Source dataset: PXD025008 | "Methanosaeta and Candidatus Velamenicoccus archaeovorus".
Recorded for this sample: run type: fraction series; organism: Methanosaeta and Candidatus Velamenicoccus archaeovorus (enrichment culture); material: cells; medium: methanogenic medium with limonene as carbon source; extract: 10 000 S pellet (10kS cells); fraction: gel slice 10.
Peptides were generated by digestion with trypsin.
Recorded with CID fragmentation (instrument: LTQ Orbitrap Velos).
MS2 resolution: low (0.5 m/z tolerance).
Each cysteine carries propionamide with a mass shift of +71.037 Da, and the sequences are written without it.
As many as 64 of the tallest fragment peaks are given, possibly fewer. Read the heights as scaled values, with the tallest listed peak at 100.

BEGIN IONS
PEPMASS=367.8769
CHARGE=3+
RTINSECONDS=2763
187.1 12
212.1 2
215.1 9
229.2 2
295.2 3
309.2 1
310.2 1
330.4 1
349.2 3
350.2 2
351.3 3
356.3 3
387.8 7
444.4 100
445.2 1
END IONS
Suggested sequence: DVLDLVDKGK (confidence 0.90)
Modifications: none
Chemical formula: C48H84N12O17
Calculated mass: 1100.6077 Da
Precursor error: +1.0 ppm
Matched intensity: 85%
Order not fixed by the main ion series: D1-V2, D4-K10
Identified fragments:
  187.1 a2 or y2-NH3
  215.1 b2
  387.8 y7(2+)
  444.4 y8(2+)